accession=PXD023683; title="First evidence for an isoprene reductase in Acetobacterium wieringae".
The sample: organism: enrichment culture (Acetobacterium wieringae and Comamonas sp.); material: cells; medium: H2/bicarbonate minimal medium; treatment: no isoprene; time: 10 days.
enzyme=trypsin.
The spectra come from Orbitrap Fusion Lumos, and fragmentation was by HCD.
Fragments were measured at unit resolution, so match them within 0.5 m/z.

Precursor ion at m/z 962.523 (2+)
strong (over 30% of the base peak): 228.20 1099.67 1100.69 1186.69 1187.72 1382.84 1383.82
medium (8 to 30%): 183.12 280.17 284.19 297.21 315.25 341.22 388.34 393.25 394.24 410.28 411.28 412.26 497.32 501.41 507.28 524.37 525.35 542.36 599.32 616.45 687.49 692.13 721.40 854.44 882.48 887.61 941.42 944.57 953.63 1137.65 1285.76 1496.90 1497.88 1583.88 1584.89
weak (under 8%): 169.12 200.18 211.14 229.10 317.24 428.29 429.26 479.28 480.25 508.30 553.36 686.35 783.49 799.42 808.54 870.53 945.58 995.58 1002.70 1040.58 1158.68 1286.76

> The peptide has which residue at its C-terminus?
Lysine (K)

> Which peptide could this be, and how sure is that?
LNLSNPVSPDSIADLAAVK, confident, 99%

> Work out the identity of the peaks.
a2 (200.18) | b2-NH3 (211.14) | b2 (228.20) | y3 (317.24) | b3 (341.22) | y4 (388.34) | b4-H2O (410.28) | b4-NH3 (411.28) | b4 (428.29) | y5 (501.41) | b5-H2O (524.37) | b5-NH3 (525.35) | b5 (542.36) | y6-NH3 (599.32) | y6 (616.45) | y7 (687.49) | y14++ (692.13) | b7-NH3 (721.40) | b8-NH3 (808.54) | y9-NH3 (870.53) | y9 (887.61) | p-H2O++ (953.63) | y10 (1002.70) | y11 (1099.67) | y11 isotope (1100.69) | y12 (1186.69) | y12 isotope (1187.72) | y13 (1285.76) | y13 isotope (1286.76) | y14 (1382.84) | y14 isotope (1383.82) | y15 (1496.90) | y15 isotope (1497.88) | y16 (1583.88) | y16 isotope (1584.89)